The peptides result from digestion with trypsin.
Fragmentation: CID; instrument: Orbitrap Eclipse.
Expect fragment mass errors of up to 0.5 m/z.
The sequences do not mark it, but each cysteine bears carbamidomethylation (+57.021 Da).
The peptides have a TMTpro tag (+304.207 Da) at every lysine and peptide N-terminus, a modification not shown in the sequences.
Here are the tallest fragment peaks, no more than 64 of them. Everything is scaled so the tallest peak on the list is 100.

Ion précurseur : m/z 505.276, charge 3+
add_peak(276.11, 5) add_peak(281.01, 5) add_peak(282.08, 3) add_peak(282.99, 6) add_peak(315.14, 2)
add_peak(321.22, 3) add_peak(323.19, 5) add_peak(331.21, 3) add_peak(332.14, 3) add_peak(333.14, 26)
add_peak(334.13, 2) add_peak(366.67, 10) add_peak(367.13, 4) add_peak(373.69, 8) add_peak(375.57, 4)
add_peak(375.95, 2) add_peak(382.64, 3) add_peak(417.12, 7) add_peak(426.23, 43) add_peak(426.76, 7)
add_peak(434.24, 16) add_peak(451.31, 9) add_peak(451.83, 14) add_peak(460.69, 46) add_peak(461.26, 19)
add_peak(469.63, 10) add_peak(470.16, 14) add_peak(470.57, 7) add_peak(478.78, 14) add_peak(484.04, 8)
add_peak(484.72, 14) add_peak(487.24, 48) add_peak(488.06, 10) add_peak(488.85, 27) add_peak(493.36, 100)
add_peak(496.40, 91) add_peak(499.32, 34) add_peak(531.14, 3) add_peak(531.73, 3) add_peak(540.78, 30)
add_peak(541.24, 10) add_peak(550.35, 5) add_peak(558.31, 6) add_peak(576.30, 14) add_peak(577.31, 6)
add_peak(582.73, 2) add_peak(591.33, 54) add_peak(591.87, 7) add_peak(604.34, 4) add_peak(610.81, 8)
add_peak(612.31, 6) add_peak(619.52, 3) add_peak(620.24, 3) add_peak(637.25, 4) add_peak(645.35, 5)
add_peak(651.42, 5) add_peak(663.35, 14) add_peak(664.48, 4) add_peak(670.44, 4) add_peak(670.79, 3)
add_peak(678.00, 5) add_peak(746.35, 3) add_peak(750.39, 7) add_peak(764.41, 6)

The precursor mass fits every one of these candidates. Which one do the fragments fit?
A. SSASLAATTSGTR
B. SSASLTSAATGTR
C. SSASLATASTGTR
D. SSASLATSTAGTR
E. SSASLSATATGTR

Candidate B: SSASLTSAATGTR.

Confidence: confident
Peak assignments:
276.11 → y2
333.14 → y3
434.24 → y4
576.30 → y6
663.35 → y7
764.41 → y8
550.35 → b3
637.25 → b4
750.39 → b5
426.23 → b6^2
470.16 → b7^2
540.78 → b9^2
591.33 → b10^2
460.69 → b7-H2O^2
496.40 → b8-H2O^2
451.31 → a2
499.32 → precursor-H2O^3
577.31 → y6 isotope
664.48 → y7 isotope